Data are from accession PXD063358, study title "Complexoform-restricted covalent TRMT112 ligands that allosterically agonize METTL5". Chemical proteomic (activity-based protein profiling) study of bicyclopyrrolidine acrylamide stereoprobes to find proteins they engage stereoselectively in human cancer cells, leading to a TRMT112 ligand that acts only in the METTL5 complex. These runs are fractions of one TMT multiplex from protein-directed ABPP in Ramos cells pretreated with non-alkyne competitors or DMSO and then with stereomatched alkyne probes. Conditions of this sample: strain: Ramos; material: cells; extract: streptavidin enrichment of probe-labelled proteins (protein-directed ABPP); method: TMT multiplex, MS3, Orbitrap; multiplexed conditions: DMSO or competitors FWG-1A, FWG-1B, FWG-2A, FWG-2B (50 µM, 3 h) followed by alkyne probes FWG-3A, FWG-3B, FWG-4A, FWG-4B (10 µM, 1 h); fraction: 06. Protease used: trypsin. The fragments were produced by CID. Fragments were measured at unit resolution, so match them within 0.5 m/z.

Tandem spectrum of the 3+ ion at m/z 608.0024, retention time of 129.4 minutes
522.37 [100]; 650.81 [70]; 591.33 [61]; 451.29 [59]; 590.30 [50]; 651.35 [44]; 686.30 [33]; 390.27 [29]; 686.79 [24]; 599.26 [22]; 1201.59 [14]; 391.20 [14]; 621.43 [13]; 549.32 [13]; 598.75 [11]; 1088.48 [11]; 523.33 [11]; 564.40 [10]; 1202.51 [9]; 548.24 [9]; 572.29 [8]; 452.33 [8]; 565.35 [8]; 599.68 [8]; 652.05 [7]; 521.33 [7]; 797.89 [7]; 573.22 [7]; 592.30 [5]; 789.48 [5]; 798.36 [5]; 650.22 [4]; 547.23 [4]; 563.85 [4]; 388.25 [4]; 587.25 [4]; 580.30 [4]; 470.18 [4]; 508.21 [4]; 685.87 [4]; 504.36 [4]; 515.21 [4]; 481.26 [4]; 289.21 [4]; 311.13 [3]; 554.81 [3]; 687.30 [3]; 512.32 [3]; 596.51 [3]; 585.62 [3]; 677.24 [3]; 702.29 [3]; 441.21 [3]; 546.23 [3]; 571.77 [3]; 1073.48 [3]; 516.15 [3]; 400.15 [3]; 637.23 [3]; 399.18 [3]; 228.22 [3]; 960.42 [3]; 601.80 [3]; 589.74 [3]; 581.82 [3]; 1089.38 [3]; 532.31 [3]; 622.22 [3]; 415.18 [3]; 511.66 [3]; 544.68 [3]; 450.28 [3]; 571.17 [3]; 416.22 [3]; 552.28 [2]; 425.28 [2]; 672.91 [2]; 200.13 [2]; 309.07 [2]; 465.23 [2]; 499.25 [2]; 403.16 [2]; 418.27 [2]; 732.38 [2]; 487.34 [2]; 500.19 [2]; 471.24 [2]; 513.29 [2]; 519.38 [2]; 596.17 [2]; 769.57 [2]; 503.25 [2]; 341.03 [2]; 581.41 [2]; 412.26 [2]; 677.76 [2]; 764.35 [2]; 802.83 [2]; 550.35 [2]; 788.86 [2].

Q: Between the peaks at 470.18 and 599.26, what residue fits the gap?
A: Measured gap 129.08 versus residue mass 129.04: a match to glutamate (E).

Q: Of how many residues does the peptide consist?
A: 13 residues.

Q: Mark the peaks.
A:
| m/z | ion |
|---|---|
| 451.29 | y1 |
| 522.37 | y2 |
| 621.43 | y3 |
| 512.32 | y6 2+ |
| 797.89 | y11 2+ |
| 228.22 | b2 |
| 470.18 | b4 |
| 599.26 | b5 |
| 1088.48 | b9 |
| 1201.59 | b10 |
| 650.81 | b11 2+ |
| 686.79 | b12 2+ |
| 200.13 | a2 |
| 523.33 | y2 iso1 |
| 1089.38 | b9 iso1 |
| 1202.51 | b10 iso1 |

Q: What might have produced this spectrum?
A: {"NILEESLC(+57.02)ELVAK(+304.21)": "99%"}

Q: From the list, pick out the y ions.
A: y1, y2, y3, y6 and y11.